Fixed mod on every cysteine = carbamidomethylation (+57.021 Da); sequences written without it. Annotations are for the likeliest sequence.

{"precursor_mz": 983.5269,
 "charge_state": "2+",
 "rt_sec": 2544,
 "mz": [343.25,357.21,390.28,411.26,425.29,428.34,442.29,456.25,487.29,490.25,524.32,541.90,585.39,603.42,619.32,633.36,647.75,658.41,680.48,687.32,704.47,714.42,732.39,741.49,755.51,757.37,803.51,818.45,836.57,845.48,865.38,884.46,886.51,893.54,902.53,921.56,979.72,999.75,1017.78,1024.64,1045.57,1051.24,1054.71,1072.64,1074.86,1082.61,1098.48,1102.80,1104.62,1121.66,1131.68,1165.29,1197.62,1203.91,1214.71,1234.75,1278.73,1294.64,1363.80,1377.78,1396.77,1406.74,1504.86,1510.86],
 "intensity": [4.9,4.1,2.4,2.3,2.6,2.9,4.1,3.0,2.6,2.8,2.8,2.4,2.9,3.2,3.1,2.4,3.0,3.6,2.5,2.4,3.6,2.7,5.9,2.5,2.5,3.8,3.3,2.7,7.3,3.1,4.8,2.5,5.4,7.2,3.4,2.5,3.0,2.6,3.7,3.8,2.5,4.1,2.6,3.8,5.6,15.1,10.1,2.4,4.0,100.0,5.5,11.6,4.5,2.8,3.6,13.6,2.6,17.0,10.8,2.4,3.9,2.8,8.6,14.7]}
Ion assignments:
mz,ion
442.29,y4
836.57,y8
893.54,y9
1024.64,y10
1121.66,y11
1234.75,y12
1363.80,y13
1510.86,y14
357.21,b4
456.25,b5
603.42,b6
732.39,b7
845.48,b8
425.29,y4-17
818.45,y8-18
1104.62,y11-17
585.39,b6-18
714.42,b7-18
428.34,a5
704.47,a7
1045.57,a10
Proposed sequence: LGADVFEIPMGPPSLPGLR
Confidence: 99%
Formula: C90H144N22O25S

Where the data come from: Recorded for this sample: run type: fraction series; organism: Candidatus Nanohaloarchaeum antarcticus with Halorubrum lacusprofundi (enrichment co-culture); material: cells (whole cell protein extract); extract: SDS-PAGE gel slice, in-gel trypsin digest; fraction: gel slice 52-95 kDa. Peptides were produced with trypsin as the protease. Recorded on Orbitrap Fusion Lumos. Expect fragment mass errors of up to 0.5 m/z.